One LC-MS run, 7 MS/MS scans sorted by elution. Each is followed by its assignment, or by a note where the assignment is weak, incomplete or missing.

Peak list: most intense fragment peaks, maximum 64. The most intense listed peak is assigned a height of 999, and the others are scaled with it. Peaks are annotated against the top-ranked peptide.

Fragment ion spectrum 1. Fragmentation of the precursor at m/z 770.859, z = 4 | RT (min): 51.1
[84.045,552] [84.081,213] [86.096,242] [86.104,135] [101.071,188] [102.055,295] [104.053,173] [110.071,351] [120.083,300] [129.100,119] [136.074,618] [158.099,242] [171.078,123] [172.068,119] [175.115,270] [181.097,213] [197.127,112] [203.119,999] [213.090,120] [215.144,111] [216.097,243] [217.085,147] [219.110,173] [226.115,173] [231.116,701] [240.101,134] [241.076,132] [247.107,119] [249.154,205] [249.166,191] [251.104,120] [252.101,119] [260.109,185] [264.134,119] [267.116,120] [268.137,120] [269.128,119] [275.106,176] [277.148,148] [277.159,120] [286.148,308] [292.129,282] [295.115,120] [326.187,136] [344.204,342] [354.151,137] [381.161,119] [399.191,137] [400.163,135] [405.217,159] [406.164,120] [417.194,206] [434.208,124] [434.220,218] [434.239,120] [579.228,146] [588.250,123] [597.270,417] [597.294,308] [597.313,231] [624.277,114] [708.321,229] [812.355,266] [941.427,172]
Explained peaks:
  434.220 y3
  597.270 y4
  941.427 y7
  231.116 b2
  344.204 b3
  286.148 y2-NH3
  417.194 y3-NH3
  708.321 y5-NH3
  326.187 b3-H2O
  203.119 a2
  405.217 int LYQ
  84.045 imm E-H2O
  86.096 imm L/I
  101.071 imm Q
  102.055 imm E
  104.053 imm M
  110.071 imm H
  120.083 imm F
  136.074 imm Y
Interpretation: MVLYQITEQNFNHSFSAEESQYMQR (60%); alternatively another sequence or form (40%)

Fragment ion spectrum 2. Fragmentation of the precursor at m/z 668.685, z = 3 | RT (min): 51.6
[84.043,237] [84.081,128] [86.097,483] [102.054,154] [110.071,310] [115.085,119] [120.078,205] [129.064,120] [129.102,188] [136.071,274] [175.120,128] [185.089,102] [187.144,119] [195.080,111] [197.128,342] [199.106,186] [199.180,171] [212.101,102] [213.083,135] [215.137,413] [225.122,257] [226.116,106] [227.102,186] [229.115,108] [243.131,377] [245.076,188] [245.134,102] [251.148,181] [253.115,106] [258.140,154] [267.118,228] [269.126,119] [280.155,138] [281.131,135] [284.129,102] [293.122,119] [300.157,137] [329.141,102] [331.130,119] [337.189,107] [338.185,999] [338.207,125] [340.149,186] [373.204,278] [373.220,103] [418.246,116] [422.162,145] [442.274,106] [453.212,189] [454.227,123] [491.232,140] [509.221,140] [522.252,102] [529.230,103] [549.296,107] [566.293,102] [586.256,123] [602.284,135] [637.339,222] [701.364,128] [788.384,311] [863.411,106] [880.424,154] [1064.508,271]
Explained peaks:
  175.120 y1
  338.185 y2
  453.212 y3
  566.293 y4
  637.339 y5
  880.424 y7
  1064.508 y9
  225.122 b2-H2O
  338.207 b3-H2O
  102.054 a1
  300.157 int AID
  86.097 imm L/I
Interpretation: ELLELAGTLPSNEAIDYR (90%)
Molecular formula: C88H142N22O31 | Explained intensity: 28%

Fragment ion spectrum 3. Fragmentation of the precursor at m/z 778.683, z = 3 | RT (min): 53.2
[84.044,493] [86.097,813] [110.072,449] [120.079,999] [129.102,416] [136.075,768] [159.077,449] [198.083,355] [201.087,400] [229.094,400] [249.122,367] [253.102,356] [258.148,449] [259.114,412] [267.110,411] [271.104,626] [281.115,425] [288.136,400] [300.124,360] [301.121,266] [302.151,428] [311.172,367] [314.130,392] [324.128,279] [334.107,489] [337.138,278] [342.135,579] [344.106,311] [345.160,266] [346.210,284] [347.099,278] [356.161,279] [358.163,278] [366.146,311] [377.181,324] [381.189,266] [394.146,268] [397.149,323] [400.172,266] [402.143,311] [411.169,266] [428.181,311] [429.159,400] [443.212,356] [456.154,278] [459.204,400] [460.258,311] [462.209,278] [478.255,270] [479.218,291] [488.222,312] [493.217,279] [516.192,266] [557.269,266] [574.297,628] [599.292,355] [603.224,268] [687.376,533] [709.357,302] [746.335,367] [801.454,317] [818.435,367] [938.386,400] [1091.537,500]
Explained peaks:
  346.210 y3
  460.258 y4
  574.297 y5
  687.376 y6
  818.435 y7
  1091.537 y10
  938.386 b9
  129.102 y1-H2O
  258.148 y2-NH3
  557.269 y5-NH3
  344.106 b3-H2O
  516.192 b5-H2O
  84.044 imm E-H2O
  86.097 imm L/I
  120.079 imm F
Interpretation: NSC[Carbamidomethyl]ATFGAEFSAASDMINNAQK (90%)
Molecular formula: C96H148N28O36S2 | Explained intensity: 29%

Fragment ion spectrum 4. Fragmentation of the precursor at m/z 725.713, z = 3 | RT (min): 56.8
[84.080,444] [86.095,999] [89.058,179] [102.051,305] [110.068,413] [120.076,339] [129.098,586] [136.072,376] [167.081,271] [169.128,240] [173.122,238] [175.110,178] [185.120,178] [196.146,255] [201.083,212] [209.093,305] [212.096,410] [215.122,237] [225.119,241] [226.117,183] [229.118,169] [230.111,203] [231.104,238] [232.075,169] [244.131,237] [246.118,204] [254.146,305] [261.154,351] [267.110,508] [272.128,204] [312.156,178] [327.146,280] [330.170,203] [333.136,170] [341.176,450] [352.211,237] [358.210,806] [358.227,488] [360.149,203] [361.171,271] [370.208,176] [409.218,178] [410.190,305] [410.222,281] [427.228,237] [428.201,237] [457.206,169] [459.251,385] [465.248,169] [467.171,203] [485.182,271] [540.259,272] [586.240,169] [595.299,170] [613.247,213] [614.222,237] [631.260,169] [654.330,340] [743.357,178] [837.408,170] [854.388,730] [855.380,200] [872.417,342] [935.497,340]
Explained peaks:
  261.154 y2
  358.210 y3
  459.251 y4
  935.497 y8
  370.208 b3
  427.228 b4
  743.357 b7
  244.131 y2-NH3
  341.176 y3-NH3
  409.218 b4-H2O
  540.259 b5-H2O
  854.388 b8-H2O
  855.380 b8-NH3
  84.080 imm K-NH3
  86.095 imm L/I
Interpretation: QIQGMNAELAIASLEFTPNK (90%)
Molecular formula: C95H155N25O31S | Explained intensity: 32%

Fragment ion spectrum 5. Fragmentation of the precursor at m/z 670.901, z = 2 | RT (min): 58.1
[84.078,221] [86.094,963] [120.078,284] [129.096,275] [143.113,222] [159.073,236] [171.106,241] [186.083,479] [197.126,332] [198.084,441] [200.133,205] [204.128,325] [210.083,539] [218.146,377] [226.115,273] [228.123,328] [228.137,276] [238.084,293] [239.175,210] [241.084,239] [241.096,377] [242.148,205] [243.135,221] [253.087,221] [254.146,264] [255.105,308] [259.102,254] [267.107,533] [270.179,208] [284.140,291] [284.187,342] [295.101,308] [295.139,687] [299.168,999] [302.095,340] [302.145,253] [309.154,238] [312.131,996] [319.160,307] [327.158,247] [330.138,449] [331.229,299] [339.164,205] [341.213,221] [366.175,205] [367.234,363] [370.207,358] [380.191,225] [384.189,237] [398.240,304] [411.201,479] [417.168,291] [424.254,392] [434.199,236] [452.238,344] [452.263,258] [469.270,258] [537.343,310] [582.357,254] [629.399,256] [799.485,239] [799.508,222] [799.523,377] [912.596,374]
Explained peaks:
  218.146 y2
  331.229 y3
  629.399 y6
  799.508 y8
  912.596 y9
  259.102 b4
  330.138 b5
  241.096 b4-H2O
  312.131 b5-H2O
  411.201 b6-H2O
  302.145 a5
  270.179 int VIG
  299.168 int LNA
  341.213 int LLN
  370.207 int NALA
  86.094 imm L/I
Interpretation: GGGSAVIGLLNALAK (99%)
Molecular formula: C59H105N17O18 | Explained intensity: 33%

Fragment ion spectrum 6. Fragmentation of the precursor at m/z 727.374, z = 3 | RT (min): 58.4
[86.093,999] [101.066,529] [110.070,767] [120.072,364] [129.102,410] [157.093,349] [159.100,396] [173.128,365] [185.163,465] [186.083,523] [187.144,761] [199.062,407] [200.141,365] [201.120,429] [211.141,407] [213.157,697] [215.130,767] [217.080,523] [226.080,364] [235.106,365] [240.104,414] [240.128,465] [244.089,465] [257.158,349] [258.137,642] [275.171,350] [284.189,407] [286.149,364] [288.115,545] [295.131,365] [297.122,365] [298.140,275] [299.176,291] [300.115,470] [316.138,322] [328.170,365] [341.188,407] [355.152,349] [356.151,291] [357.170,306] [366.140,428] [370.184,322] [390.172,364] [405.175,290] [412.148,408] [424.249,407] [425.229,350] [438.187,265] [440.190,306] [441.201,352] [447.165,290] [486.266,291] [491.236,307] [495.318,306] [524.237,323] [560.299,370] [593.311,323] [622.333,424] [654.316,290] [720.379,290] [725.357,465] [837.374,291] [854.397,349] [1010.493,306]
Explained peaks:
  275.171 y2
  491.236 y4
  654.316 y5
  725.357 y6
  854.397 y7
  1010.493 y9
  213.157 b2
  129.102 y1-H2O
  837.374 y7-NH3
  185.163 a2
Interpretation: LVAAINAVTSETGVEAYTDQK (90%)
Molecular formula: C94H154N24O35 | Explained intensity: 15%

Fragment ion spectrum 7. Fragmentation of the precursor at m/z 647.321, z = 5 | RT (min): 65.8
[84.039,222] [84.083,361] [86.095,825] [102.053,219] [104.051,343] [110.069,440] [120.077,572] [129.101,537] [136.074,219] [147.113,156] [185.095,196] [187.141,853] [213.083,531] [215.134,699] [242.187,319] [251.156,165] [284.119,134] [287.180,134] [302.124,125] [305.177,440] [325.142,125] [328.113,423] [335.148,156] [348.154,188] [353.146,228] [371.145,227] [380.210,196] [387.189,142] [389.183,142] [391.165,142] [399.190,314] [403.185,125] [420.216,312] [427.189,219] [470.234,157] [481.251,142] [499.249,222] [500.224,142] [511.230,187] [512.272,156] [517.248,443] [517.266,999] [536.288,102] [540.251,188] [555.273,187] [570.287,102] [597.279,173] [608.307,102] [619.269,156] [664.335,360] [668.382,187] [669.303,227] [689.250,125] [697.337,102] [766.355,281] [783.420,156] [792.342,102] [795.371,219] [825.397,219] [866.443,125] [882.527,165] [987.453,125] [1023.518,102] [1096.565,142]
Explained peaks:
  147.113 y1
  305.177 y3
  420.216 y4
  517.266 y5
  664.335 y6
  795.371 y7
  697.337 y13(2+)
  783.420 b7
  403.185 y4-NH3
  499.249 y5-H2O
  389.183 y7-H2O(2+)
  187.141 a2
  328.113 int PDD
  689.250 int PDDVM[Oxidation]D
  86.095 imm L/I
  104.051 imm M
  110.069 imm H
Interpretation: TLLKPDDVM[Oxidation]DGVASMIHEVGIEAMFPDGTK (60%); alternatively TLLKPDDVMDGVASM[Oxidation]IHEVGIEAMFPDGTK (30%)
The fragments leave the site open.

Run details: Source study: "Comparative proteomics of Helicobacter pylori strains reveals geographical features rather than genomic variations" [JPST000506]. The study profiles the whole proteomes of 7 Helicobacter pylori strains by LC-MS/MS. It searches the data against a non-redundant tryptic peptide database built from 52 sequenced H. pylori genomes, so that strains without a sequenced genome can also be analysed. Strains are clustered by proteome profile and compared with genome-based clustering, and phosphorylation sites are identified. Sample details: organism: Helicobacter pylori. Digestion: trypsin.